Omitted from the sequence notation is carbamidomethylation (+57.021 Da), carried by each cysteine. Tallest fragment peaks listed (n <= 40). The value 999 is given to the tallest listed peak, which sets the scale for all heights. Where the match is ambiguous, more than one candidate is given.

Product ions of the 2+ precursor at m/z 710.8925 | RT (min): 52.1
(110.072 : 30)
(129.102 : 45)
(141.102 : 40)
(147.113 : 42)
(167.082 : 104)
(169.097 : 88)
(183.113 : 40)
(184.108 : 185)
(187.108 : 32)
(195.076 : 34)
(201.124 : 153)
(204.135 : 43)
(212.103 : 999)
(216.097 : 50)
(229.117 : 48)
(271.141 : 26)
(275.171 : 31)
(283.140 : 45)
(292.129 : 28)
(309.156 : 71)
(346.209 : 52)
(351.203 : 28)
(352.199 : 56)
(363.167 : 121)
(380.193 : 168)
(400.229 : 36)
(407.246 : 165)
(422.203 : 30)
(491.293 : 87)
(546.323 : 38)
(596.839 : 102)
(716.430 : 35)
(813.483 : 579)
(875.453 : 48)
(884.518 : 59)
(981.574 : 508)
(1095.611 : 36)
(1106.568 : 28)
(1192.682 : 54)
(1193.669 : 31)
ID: EVPNPAPGLTVAAGK (prob. 99%)
Modified residues: none
Intensity explained: 86%
Bond coverage: 11 of 14
Observed mass: 1419.770 Da
Order taken from the database: E1-V2, G8-L9, T10-V11
Identified fragments: y1-H2O (129.102), internal PA-CO (141.102), y1 (147.113), internal PA (169.097), internal PN-CO (184.108), y2-NH3 (187.108), a2 (201.124), y2 (204.135), internal PN (212.103), b2 (229.117), y3 (275.171), internal NPA (283.140), internal PNP (309.156), y4 (346.209), internal PNPA (380.193), y9++ (407.246), b4-H2O (422.203), y11++ (491.293), y6 (546.323), y13++ (596.839), y8 (716.430), y9 (813.483), b9 (875.453), y10 (884.518), y11 (981.574), y12 (1095.611), y13 (1192.682)

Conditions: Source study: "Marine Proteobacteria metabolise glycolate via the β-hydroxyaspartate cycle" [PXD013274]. The biological material was derived from Paracoccus denitrificans PD1222. Conditions of this sample: strain: PD1222; material: cells; time: mid-exponential phase; extract: SDS lysate, tryptic peptides (SP3). The protein sample was treated with trypsin for digestion. The data come from Q Exactive.